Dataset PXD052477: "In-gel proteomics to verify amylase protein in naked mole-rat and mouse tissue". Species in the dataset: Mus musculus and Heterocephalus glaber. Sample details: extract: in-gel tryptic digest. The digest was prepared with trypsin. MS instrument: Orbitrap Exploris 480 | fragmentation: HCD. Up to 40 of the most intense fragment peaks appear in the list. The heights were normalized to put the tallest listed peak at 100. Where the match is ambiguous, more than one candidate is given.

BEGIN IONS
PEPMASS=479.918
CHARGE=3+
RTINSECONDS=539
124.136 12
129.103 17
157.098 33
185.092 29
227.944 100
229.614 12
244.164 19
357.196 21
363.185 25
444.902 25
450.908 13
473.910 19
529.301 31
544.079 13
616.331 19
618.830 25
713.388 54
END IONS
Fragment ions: y2 (244.16), y5 (529.30), y6 (616.33), y7 (713.39), y7^2 (357.20), y13^3 (450.91), b2 (185.09), b7^2 (363.19), y1-18 (129.10), a2 (157.10), precursor-18^3 (473.91)
Leading candidate: SPSKSHTPSPTSPK, probability 0.90
Modifications: none | Formula: C61H100N18O22 | Share of listed intensity explained: 60% | Precursor neutral mass: 1436.732 Da